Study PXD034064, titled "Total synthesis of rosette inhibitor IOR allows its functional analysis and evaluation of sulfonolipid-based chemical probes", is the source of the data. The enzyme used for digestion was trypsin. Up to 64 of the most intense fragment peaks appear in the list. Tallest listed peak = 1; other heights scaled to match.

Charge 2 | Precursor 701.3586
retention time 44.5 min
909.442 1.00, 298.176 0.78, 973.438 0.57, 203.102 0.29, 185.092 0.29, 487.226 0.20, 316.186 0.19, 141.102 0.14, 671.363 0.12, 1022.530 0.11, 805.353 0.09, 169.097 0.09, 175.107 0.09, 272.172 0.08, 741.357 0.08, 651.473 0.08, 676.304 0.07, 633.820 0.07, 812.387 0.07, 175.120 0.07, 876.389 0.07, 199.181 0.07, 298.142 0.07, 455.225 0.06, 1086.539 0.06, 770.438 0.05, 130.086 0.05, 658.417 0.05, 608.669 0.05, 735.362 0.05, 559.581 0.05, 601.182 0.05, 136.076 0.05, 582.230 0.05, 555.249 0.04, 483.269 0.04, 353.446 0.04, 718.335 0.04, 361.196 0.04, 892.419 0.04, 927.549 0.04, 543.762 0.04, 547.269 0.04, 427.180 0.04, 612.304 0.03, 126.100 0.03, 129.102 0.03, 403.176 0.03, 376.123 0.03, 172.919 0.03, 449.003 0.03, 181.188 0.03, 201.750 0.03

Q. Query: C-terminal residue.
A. That is arginine (R).

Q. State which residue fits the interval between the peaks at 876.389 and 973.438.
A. The gap equals 97.049 and corresponds to proline (P), which has a residue mass of 97.053.

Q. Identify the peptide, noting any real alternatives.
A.
- TTILPAEEQM(+15.99)PR (prob. 99%)

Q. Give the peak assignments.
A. y1 = 175.12, y2 = 272.17, y4 = 547.27, y5 = 676.30, y6 = 805.35, y6++ = 403.18, y7 = 876.39, y8 = 973.44, y8++ = 487.23, y9 = 1086.54, y9++ = 543.76, b2 = 203.10, b3 = 316.19, y4-CH4SO = 483.27, y6-CH4SO = 741.36, y7-CH4SO = 812.39, y8-CH4SO = 909.44, y8-CH4SO++ = 455.23, y9-CH4SO = 1022.53, b2-H2O = 185.09, b3-H2O = 298.18, a2 = 175.11, int. PA-CO = 141.10, int. PA = 169.10, int. PAE = 298.14, int. PAEE = 427.18

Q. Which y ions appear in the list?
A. y1, y2, y4, y5, y6, y7, y8 and y9.

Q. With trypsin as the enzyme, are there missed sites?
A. There are none.

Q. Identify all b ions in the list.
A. b2 and b3.